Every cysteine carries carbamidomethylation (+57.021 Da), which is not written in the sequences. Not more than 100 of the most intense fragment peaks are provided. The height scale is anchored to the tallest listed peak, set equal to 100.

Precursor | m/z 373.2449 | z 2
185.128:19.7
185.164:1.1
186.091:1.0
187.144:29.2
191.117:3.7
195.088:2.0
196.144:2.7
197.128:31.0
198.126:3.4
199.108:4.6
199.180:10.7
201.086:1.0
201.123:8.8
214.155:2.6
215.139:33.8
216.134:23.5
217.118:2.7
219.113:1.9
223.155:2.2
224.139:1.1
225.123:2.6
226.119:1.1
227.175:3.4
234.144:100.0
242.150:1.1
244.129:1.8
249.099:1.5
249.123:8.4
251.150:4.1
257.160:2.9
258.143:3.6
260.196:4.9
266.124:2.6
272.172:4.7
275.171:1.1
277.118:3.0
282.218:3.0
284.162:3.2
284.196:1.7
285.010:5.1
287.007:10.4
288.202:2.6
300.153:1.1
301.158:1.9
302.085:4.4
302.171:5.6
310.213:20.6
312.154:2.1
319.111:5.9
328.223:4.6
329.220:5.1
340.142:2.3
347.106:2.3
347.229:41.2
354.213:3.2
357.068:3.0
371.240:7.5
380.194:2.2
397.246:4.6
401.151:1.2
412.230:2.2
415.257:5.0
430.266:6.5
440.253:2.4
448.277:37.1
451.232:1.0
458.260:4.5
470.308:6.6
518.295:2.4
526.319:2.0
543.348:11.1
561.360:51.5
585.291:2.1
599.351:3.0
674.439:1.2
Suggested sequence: AILTLSK
Confidence: firm, 99%
Backbone bonds with an ion: 5 of 6; Protein match: Cell differentiation protein-like protein (LMXM_33_4550, E9B5N2); Position in protein: 94-100
Fragment assignments:
234.144	y2
561.360	y5
347.229	y3
448.277	y4
215.139	internal LT
197.128	internal LT-18
187.144	internal LT-28
216.134	y2-18
310.213	internal ILT-18
185.128	b2
543.348	y5-18
199.180	internal IL-28
201.123	internal LS
430.266	y4-18
302.171	internal TLS
329.220	y3-18
415.257	internal LTLS
328.223	internal ILT
227.175	internal IL
284.162	internal TLS-18
217.118	y2-17
674.439	y6

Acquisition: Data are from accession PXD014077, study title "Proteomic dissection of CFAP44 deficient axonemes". The sample is from Leishmania mexicana MHOM/GT/2001/U1103. Recorded for this sample: strain: MHOM/GT/2001/U1103 Cas9 T7; material: flagellar skeletons (axonemes) of promastigotes; genotype: parental (Cas9 T7); extract: detergent- and salt-insoluble flagellar skeleton fraction. Digestion of the proteins employed trypsin. MS2 spectra: HCD, acquired on Q Exactive.